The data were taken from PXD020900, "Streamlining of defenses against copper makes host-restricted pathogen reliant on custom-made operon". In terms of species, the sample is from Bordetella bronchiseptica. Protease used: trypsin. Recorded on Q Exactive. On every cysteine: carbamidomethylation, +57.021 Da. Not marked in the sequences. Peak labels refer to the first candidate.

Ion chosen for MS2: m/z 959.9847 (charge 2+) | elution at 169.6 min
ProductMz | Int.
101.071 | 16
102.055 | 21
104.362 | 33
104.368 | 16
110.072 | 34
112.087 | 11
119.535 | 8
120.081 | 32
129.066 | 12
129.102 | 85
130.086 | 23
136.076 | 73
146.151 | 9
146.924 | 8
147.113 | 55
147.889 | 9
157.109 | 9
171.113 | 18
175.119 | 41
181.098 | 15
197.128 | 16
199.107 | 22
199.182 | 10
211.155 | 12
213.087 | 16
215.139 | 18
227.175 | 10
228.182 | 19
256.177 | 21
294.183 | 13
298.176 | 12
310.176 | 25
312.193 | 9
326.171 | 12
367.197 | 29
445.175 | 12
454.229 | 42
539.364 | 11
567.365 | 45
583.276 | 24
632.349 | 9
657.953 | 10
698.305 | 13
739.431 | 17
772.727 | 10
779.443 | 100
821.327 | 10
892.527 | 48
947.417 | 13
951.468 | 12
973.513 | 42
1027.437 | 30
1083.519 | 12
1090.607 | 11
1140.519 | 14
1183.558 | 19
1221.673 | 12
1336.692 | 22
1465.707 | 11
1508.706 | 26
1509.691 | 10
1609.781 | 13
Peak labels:
y1 +K	147.113
y2 +Y	310.176
y3 +G	367.197
y4 +S	454.229
y5 +E	583.276
y6 +D	698.305
y9 +PTM	1027.437
y10 +L	1140.519
b2 +RV	256.177
b5 +PTL	567.365
b7 +PD	779.443
b8 +L	892.527
b10 +PT	1090.607
b11 +M	1221.673
b12 +D	1336.692
b13 +E	1465.707
b15 +SG	1609.781
y1-H2O	129.102
y1-NH3	130.086
a2	228.182
a5	539.364
parent-NH3^2	951.468
internal PT-CO	171.113
internal PT-H2O	181.098
internal VP	197.128
internal PT	199.107
internal PD	213.087
internal TL	215.139
internal PTL-H2O	294.183
internal VPT	298.176
internal PTL	312.193
internal LPD	326.171
internal PTMD	445.175
immonium E	102.055
immonium R-NH3	112.087
immonium Y	136.076
Candidate peptides:
#1 RVPTLPDLPTMDESGYK: 99%
Mods: none | Formula: C84H135N21O28S | Precursor mass error: +2.2 ppm | Intensity explained: 68% | Backbone bonds with an ion: 11 of 16 | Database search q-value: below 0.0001 | Protein match: Tripartite tricarboxylate transporter family receptor (L490_3794, A0ABR4RB56) | Residues: 228-244 | Precursor neutral mass: 1917.955 Da